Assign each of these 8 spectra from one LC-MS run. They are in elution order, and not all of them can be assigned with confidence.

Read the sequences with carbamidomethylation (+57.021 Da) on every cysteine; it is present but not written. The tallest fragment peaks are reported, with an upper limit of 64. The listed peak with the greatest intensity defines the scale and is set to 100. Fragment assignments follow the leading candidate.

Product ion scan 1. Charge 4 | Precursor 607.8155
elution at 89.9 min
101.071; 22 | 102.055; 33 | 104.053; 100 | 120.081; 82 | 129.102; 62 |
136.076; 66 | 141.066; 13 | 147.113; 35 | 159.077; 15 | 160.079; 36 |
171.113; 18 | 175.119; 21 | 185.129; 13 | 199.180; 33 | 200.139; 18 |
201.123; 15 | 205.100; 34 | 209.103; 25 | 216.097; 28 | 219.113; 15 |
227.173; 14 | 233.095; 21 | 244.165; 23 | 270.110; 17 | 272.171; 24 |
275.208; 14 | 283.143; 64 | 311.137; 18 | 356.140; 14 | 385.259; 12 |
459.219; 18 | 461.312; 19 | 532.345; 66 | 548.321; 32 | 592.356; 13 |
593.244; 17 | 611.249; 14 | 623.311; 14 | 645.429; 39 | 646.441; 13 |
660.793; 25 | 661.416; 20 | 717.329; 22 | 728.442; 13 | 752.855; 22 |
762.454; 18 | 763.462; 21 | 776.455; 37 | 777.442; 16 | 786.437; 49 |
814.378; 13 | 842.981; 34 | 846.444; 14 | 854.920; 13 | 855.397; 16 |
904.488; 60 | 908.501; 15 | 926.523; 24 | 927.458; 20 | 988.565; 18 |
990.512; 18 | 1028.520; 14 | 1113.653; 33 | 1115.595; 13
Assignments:
mz,ion
102.055,imm E
104.053,imm M
129.102,y1-H2O
136.076,imm Y
147.113,y1
205.100,a2
233.095,b2
275.208,y2
461.312,y4
532.345,y5
548.321,y10-H2O 2+
593.244,b5-H2O
611.249,b5
645.429,y6
786.437,y15 2+
842.981,y16 2+
908.501,y17 2+
1113.653,y10
Ranked matches: {"MTNTYMLGGDKTPEEIIASVKK isolated at M+2": "90%"}
Formula: C105H176N26O35S2
Share of listed intensity explained: 40%

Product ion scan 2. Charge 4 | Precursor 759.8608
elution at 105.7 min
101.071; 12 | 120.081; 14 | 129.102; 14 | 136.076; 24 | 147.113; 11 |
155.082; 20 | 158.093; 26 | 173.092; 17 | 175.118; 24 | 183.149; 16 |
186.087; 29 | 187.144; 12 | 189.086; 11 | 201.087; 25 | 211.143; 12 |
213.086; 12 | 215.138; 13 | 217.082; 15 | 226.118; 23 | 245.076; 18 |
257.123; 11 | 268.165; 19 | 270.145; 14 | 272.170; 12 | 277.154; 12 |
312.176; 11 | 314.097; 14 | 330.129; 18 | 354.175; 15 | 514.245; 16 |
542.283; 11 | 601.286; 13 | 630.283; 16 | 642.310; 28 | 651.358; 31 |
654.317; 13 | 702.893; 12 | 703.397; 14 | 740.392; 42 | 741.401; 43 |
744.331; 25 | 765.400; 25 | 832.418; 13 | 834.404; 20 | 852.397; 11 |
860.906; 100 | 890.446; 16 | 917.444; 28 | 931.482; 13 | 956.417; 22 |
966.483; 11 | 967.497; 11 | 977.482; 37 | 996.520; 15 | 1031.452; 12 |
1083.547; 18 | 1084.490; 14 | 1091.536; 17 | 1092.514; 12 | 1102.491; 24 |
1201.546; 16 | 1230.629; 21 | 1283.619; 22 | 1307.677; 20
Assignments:
mz,ion
101.071,imm Q
120.081,imm F
158.093,y1-NH3
173.092,a2
175.118,y1
201.087,b2
312.176,y2
330.129,b3
354.175,internal PQQ
514.245,b5
601.286,b6
651.358,y5
744.331,internal PQQFEN
765.400,y6
852.397,y14-NH3 2+
860.906,y14 2+
917.444,y15 2+
977.482,y8
1031.452,b10
1084.490,b11-H2O
1091.536,y9
1102.491,b11
1201.546,b12
Ranked matches: {"AEELASSLDDAVIPQQFENPDNPEIHR isolated at M+2": "90%"}
Formula: C130H200N36O48
Share of listed intensity explained: 43%

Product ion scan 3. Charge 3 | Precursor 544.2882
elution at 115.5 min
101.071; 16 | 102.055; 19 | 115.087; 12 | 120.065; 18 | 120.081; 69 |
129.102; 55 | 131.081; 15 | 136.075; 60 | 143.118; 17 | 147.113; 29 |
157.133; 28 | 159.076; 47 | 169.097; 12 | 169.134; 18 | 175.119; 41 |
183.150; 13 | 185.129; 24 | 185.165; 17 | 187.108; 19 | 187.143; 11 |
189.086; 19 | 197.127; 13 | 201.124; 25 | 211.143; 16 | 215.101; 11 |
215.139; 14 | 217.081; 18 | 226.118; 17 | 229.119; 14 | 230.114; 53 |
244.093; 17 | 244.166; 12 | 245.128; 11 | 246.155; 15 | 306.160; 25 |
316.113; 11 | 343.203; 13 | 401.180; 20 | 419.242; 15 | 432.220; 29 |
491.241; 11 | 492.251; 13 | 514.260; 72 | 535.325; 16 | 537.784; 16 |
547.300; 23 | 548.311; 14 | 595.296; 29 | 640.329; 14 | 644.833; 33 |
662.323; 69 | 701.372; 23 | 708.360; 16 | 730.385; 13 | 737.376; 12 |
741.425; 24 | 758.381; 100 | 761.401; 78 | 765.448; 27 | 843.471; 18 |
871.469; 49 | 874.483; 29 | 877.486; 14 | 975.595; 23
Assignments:
mz,ion
102.055,imm E
131.081,a2
159.076,b2
175.119,y1
230.114,b3
343.203,b4
595.296,y11 2+
644.833,y12 2+
701.372,y13 2+
741.425,y7
Ranked matches: {"TGAIVDVPVGPELLGR and a calcium ion in place of two protons (+37.947 Da), position not fixed by the fragments": "35%"}

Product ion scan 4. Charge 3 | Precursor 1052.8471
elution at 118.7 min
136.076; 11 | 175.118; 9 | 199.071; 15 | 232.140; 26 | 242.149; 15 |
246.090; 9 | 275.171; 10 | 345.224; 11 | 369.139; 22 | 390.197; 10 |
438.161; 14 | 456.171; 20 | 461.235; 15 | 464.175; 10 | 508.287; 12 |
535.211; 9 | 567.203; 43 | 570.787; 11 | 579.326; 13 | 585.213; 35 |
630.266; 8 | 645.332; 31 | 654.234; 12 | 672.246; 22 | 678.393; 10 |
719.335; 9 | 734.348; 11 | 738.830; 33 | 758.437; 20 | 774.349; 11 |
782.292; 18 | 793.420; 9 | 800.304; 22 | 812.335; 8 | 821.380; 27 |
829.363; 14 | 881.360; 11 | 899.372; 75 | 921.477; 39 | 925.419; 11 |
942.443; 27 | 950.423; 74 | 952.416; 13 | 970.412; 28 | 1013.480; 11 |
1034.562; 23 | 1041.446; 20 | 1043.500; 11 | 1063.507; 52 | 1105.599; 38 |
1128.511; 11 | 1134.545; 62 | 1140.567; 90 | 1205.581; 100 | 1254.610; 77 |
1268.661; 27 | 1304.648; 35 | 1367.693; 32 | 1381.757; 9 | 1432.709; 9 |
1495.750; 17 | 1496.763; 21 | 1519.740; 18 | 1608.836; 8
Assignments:
mz,ion
136.076,imm Y
175.118,y1
232.140,y2
246.090,b2
345.224,y3
464.175,internal ADYN
508.287,y4
570.787,y10 2+
579.326,y5
630.266,b6
678.393,y6
793.420,y7
812.335,b8-NH3
829.363,b8
925.419,b9-NH3
942.443,b9
1013.480,b10
1063.507,y19-NH3 2+
1128.511,b11
1140.567,y10
1254.610,y11
1367.693,y12
1495.750,y13
1496.763,y13 iso1
1608.836,y14
Ranked matches: {"NMGQQAQAIADYNAALQINPSYDVAYIGR isolated at M+1": "99%"}
Formula: C137H211N39O45S
Share of listed intensity explained: 34%

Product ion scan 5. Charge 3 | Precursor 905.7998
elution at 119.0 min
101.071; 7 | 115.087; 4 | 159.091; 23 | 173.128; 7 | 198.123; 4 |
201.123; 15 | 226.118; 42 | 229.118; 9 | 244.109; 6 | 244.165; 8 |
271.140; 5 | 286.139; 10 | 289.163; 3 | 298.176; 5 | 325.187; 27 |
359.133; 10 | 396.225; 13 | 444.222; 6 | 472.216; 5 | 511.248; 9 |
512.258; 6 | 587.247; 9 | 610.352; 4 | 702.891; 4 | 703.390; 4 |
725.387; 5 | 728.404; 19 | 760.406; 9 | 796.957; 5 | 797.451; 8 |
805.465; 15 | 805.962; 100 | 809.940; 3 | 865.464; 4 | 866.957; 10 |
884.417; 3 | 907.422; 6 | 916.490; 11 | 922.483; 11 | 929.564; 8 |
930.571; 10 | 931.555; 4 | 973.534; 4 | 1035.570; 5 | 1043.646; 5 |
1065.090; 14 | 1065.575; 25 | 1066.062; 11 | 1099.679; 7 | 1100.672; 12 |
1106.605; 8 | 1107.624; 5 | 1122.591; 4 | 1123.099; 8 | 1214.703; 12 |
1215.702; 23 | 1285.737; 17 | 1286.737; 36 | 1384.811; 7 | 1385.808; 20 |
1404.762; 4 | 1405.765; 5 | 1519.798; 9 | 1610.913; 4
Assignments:
mz,ion
159.091,imm W
201.123,a2
229.118,b2
286.139,b3
298.176,internal PSI
359.133,internal GWD
444.222,y5-NH3
472.216,b4
587.247,b5
610.352,y13 2+
702.891,y16 2+
703.390,y16 2+ iso1
728.404,y8
760.406,y17 2+
809.940,y18 2+
865.464,y9
866.957,y19 2+
884.417,b8
916.490,y20 2+
922.483,y10
1035.570,y11
1065.090,y23 2+
1106.605,y12
1122.591,y24 2+
1123.099,y24 2+ iso1
1404.762,y16
1405.765,y16 iso1
1519.798,y17
Ranked matches: {"DLGWDPSIVNVN(+0.98)GGAIAIGHPIGASGAR": "95%"}
Formula: C119H187N35O38
Mass error: -0.0 ppm
Share of listed intensity explained: 32%

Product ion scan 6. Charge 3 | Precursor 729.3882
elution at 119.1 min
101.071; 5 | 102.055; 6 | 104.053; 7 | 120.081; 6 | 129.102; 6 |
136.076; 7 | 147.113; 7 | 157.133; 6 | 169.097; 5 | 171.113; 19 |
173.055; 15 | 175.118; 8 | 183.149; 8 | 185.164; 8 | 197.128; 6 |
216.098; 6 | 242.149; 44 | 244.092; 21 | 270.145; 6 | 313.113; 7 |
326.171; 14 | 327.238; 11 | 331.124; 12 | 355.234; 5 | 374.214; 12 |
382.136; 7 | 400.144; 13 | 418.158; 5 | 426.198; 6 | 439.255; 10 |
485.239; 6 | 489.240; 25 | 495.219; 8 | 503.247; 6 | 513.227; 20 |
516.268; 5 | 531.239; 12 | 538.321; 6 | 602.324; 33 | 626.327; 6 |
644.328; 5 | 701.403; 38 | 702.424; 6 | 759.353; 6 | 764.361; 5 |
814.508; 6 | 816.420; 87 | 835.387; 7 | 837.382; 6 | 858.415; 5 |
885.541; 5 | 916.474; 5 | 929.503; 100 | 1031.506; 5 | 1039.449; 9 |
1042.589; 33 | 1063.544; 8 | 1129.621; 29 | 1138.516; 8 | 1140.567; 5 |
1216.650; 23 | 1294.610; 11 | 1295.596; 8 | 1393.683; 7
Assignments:
mz,ion
101.071,imm Q
120.081,imm F
129.102,y1-H2O
136.076,imm Y
147.113,y1
171.113,b2
242.149,b3
327.238,a4
355.234,b4
837.382,y6
916.474,y16 2+
1039.449,y8
1138.516,y9
1294.610,y11
1393.683,y12
Ranked matches: {"IGALPIDIVGVVSN(+0.98)HFDYQK": "85%"}
Formula: C101H156N24O30
Mass error: +0.4 ppm
Share of listed intensity explained: 18%

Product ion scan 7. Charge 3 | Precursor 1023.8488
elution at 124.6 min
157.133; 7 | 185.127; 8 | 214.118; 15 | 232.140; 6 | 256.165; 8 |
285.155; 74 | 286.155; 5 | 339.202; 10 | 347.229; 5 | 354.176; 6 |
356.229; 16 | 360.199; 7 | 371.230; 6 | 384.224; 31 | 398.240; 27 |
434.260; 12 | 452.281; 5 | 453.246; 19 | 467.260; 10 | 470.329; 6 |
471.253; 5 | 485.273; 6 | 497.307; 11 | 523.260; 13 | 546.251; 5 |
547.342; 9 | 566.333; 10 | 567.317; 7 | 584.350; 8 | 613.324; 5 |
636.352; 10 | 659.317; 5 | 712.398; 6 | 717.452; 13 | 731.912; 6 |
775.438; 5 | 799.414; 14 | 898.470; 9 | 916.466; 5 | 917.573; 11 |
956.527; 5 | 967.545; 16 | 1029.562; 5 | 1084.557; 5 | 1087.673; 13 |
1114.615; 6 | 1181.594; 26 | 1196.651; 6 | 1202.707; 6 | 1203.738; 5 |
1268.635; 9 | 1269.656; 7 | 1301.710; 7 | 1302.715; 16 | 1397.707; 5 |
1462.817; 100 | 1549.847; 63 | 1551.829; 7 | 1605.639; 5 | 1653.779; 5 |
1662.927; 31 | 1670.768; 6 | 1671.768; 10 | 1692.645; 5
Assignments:
mz,ion
157.133,a2
185.127,b2
232.140,y2
256.165,b3
356.229,a5
360.199,y3
371.230,internal IGSL
384.224,b5
523.260,y4
546.251,internal PGEVY
613.324,b8
636.352,y5
712.398,b9
799.414,y6
898.470,y7
956.527,b11
1084.557,y9
1181.594,y10
1268.635,y11
1397.707,y28-H2O 2+
1670.768,y15
1671.768,y15 iso1
Ranked matches: {"AIAAGASAVMIGSLLAGTDESPGEVYLYQGR isolated at M+2": "98%"}
Formula: C134H215N35O45S
Share of listed intensity explained: 27%

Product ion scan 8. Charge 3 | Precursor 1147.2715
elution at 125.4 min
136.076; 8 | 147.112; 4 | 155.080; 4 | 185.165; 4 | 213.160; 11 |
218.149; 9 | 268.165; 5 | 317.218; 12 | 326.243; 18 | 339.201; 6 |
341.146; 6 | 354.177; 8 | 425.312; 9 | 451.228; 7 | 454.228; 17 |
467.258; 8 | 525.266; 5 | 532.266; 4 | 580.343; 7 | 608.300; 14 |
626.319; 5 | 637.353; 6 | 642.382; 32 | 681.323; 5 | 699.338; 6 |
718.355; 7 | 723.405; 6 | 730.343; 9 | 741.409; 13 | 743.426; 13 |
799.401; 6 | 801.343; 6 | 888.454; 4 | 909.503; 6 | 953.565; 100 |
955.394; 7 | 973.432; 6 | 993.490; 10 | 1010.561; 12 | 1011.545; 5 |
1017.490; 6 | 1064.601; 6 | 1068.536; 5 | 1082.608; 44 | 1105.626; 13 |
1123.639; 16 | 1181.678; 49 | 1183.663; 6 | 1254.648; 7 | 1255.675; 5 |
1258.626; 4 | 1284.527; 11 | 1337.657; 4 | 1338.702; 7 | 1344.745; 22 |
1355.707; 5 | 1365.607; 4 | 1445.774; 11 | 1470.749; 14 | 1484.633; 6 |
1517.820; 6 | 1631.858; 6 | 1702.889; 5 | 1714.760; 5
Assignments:
mz,ion
136.076,imm Y
147.112,y1
155.080,internal PG
185.165,a2
213.160,b2
218.149,y2
268.165,internal PGL
317.218,y3
326.243,b3
339.201,internal PGLA
425.312,b4
454.228,internal PGLAD
525.266,internal PGLADA
637.353,internal PITPEV
642.382,y6
741.409,b7
743.426,y7
909.503,b9
953.565,y9
1010.561,b10
1064.601,y10-H2O
1082.608,y10
1105.626,b11-H2O
1123.639,b11
1181.678,y11
1338.702,b13-NH3
1344.745,y12
1445.774,y13
1470.749,b14
1631.858,y15
1702.889,y16
Ranked matches: {"VILVNSN(+0.98)PATIMTDPGLADATYVEPITPEVVAK": "55%", "VILVN(+0.98)SNPATIMTDPGLADATYVEPITPEVVAK": "45%"}

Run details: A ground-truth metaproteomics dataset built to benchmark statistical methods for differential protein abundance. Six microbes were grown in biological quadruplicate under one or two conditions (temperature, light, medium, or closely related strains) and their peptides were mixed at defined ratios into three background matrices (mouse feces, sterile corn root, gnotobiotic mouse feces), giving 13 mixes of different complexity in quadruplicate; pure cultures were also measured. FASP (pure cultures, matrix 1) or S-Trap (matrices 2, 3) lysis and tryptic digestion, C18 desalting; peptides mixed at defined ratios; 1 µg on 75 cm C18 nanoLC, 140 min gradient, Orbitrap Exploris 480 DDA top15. Proteolysis: trypsin. Instrument and fragmentation method: Orbitrap Exploris 480, HCD.